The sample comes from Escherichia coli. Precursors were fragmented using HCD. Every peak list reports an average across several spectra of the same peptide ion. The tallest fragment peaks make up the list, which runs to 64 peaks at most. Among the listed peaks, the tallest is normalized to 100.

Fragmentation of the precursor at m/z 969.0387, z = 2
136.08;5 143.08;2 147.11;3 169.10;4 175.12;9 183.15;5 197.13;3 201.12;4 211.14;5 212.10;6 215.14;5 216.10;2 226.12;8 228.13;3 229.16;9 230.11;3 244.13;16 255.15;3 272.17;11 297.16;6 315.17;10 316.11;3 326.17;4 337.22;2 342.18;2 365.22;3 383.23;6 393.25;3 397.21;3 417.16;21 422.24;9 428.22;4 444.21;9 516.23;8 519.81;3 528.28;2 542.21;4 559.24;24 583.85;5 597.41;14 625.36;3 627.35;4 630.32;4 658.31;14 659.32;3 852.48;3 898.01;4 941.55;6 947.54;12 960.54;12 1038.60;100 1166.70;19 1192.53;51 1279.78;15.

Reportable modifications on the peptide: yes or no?
Yes; carbamylation on T2.

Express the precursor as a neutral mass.
The neutral mass is 1936.063 Da, from (m/z − 1.00728) × 2.

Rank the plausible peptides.
VT[+43.0058]AEDVLKPGTADILVPR (prob. 99%)

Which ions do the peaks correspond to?
1038.60 (y10); 559.24 (b5); 1166.70 (y11); 244.13 (b2); 1279.78 (y12); 658.31 (b6); 597.41 (y5); 960.54 (precursor-NH3 2+); 272.17 (y2); 315.17 (b3); 175.12 (y1); 444.21 (b4); 226.12 (b2-H2O); 212.10 (GTA-H2O internal); 941.55 (y9); 297.16 (b3-H2O); 583.85 (y11 2+); 630.32 (a6); 659.32 (b6 M+1); 316.11 (AED internal); 255.15 (y2-NH3); 230.11 (GTA internal); 197.13 (VP internal); 519.81 (y10 2+); 216.10 (T[+43.0058]A internal)

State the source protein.
DNA-directed RNA polymerase subunit beta' (rpoC, P0A8T7), residues 843 to 860.

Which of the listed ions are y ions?
y1, y2, y5, y9, y10, y11 and y12.

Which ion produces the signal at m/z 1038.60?
The peak at m/z 1038.60 is y10: the last 10 residues (PGTADILVPR), charge 1+.